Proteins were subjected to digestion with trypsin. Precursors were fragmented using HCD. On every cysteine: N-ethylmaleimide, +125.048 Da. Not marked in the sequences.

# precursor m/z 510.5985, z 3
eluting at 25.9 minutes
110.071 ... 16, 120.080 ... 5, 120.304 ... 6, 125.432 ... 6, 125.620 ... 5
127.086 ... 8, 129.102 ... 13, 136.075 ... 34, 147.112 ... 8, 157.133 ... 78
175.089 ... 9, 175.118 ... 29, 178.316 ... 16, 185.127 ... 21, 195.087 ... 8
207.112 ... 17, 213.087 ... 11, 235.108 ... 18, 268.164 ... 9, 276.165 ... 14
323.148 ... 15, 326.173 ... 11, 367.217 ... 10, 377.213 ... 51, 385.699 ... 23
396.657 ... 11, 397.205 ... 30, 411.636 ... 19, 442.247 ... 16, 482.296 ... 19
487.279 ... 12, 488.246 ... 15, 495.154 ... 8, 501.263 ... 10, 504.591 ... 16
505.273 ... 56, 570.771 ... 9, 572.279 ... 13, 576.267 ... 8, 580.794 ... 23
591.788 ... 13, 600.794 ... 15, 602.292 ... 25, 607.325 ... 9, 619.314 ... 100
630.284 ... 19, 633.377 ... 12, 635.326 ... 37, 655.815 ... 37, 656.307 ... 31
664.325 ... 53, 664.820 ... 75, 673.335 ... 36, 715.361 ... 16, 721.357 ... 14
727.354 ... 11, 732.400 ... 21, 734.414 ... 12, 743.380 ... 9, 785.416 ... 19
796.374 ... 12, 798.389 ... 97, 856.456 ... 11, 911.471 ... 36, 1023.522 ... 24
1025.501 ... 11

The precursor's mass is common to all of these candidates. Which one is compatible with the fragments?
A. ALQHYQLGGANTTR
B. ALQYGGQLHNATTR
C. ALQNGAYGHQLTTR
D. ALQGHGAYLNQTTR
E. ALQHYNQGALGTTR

Which one? D, ALQGHGAYLNQTTR.

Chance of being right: 99%
Explained peaks:
110.071 imm H
136.075 imm Y
157.133 a2
175.118 y1
185.127 b2
195.087 int. GH
207.112 int. AY-CO
235.108 int. AY
276.165 y2
323.148 int. QGH
377.213 y3
488.246 y4-NH3
504.591 prec-H2O^3+
505.273 y4
572.279 y10-NH3^2+
580.794 y10^2+
600.794 y11-NH3^2+
602.292 y5-NH3
619.314 y5
635.326 b7
664.325 y12-H2O^2+
664.820 y12-NH3^2+
673.335 y12^2+
721.357 y13-NH3^2+
732.400 y6
798.389 b8
911.471 b9
1023.522 y9